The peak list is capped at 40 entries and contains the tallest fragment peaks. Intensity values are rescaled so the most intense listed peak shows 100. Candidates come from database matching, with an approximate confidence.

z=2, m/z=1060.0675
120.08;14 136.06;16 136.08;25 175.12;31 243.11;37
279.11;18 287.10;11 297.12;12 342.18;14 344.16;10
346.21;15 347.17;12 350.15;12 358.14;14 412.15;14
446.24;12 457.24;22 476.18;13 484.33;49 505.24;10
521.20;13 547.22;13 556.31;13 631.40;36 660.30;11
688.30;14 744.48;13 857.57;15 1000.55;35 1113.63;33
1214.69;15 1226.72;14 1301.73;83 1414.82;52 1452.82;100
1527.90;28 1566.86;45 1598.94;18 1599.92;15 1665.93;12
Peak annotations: y1 at 175.12; y4 at 484.33; y5 at 631.40; y6 at 744.48; y7 at 857.57; y10 at 1214.69; y11 at 1301.73; y12 at 1414.82; y13 at 1527.90; y14 at 1598.94; b5 at 521.20; b7-NH3 at 688.30; internal-GNA at 243.11; internal-DGN at 287.10; internal-NNE at 358.14; imm F at 120.08; imm Y at 136.08
Matches:
1. YDGNAALISNNELIFPIVR | 0.99
PTMs: none | Elemental formula: C96H151N25O29 | Precursor error: +4.5 ppm | Cleavages seen: 10 of 18 | Protein's organism: Candida albicans | Neutral mass: 2118.120 Da

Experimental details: Organism: Candida albicans. Recorded for this sample: material: isolated mitochondria; extract: FASP trypsin digest. Cleaved with trypsin. Fragmentation was carried out by HCD, with LTQ Orbitrap Elite as the instrument.